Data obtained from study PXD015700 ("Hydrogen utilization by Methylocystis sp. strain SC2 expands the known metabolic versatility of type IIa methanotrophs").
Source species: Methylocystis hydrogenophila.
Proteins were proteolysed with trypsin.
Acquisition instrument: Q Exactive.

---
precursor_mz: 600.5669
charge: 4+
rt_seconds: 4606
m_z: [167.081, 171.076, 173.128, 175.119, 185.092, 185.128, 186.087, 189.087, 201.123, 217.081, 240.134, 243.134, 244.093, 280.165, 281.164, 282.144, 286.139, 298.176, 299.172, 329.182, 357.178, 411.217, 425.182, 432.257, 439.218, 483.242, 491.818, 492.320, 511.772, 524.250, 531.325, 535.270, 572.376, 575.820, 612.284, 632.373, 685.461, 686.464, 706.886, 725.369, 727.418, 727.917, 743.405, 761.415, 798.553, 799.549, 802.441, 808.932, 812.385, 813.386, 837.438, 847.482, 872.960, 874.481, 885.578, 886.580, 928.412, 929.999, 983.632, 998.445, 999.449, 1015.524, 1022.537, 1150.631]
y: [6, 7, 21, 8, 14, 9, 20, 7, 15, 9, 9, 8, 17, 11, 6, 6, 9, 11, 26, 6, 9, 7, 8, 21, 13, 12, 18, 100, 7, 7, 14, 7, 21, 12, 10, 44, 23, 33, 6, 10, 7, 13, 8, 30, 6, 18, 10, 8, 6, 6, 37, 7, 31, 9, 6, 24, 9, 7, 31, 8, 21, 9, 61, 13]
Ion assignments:
175.119	y(1)
186.087	b(2)
244.093	internal AGD
280.165	internal PTV-H2O
281.164	b(3)-H2O
282.144	b(3)-NH3
286.139	internal GDL
298.176	internal PTV
299.172	b(3)
357.178	internal LAGD
425.182	internal GGFY
483.242	y(4)
511.772	y(9)²⁺
524.250	b(6)-H2O
575.820	y(10)²⁺
612.284	y(5)
706.886	y(12)²⁺
725.369	y(6)
808.932	y(14)²⁺
837.438	y(15)²⁺
872.960	y(16)²⁺
1015.524	y(19)²⁺
1022.537	y(9)
1150.631	y(10)
Rank 1: NALAGDLAGGFYVKPTVLEGHNR [99%]
Modifications: none
Theoretical neutral mass: 2398.2393 Da
Mass error: -0.4 ppm
Share of listed intensity explained: 36%
Bonds covered: 13 of 22
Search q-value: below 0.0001
Protein: Aldehyde dehydrogenase (F7D13_06010, A0ABX6EFS4)
Position in protein: 372-394
Neutral mass: 2398.238 Da